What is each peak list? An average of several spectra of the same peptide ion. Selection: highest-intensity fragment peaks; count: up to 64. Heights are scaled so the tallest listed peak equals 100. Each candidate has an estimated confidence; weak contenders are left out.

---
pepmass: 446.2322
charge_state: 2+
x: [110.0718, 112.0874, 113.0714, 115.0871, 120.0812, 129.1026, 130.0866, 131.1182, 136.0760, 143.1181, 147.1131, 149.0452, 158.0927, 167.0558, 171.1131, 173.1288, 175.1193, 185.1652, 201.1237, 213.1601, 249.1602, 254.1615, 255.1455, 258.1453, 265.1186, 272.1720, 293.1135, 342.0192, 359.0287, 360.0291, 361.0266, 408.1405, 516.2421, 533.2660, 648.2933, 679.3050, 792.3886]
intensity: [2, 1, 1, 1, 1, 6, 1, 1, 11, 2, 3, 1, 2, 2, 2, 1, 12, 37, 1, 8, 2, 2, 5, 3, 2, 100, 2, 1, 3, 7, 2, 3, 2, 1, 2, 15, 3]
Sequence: VIYEDPR
Reliability: very high, 99%
Not ruled out: n/a
Chemical formula: C40H62N10O13; Theoretical neutral mass: 890.4498 Da; Matched intensity: 81%; Cleavages seen: 5 of 6; Residues the ladder does not order: E4-D5
Fragment assignments: imm. R-17 112.0874 | imm. Y 136.0760 | y1-17 158.0927 | y1 175.1193 | a2 185.1652 | b2 213.1601 | y2-18 254.1615 | y2-17 255.1455 | int(YE-28) 265.1186 | y2 272.1720 | int(YE) 293.1135 | int(YED) 408.1405 | y4 516.2421 | y5 679.3050 | y6 792.3886

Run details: The sample was prepared from Escherichia coli. MS2 fragmentation method: HCD.